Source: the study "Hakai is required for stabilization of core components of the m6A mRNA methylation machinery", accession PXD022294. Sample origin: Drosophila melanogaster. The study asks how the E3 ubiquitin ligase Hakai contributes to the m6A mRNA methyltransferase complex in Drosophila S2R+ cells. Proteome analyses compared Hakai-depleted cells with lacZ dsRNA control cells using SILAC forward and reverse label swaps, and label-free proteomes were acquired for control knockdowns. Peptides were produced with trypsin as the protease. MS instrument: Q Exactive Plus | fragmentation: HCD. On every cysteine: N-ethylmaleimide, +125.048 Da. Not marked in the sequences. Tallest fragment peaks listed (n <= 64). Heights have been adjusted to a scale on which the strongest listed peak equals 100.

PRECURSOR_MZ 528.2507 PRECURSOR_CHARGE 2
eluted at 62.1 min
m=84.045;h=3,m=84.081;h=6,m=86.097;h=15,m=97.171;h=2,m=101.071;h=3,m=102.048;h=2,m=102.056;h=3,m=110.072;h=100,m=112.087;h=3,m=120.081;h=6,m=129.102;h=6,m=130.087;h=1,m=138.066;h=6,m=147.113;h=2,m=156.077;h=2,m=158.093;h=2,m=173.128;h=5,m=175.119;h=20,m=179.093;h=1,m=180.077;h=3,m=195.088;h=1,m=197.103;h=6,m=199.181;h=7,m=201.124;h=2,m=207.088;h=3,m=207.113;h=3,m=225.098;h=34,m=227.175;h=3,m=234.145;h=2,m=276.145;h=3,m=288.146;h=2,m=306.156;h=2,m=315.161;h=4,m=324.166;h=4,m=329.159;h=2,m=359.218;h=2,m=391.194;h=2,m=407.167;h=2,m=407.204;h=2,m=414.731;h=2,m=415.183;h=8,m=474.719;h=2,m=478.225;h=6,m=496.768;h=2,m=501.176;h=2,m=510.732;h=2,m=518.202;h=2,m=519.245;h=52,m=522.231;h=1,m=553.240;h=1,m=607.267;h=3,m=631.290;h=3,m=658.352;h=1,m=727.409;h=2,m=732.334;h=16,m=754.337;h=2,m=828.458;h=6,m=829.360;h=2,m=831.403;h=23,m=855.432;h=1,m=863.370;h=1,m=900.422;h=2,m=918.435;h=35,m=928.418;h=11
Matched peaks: 175.12 = y1, 518.20 = y3, 631.29 = y4, 732.33 = y5, 831.40 = y6, 918.44 = y7, 225.10 = b2, 324.17 = b3, 158.09 = y1-NH3, 501.18 = y3-NH3, 900.42 = y7-H2O, 207.09 = b2-H2O, 306.16 = b3-H2O, 407.20 = b4-H2O, 863.37 = b7-H2O, 197.10 = a2, 519.25 = prec-H2O^2, 173.13 = VT-CO internal, 201.12 = VT internal, 86.10 = imm L/I, 110.07 = imm H, 112.09 = imm R-NH3
Call: HSVTICDR
Match probability: 99%
Other possibilities: none found
Modifications: only the fixed ones
Chemical formula: C43H70N14O15S
Monoisotopic mass: 1054.4866 Da
Precursor mass error: +0.3 ppm
Bond coverage: 6 of 7
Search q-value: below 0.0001
From protein: Coatomer subunit alpha (alphaCOP, O77285)
Measured neutral mass: 1054.487 Da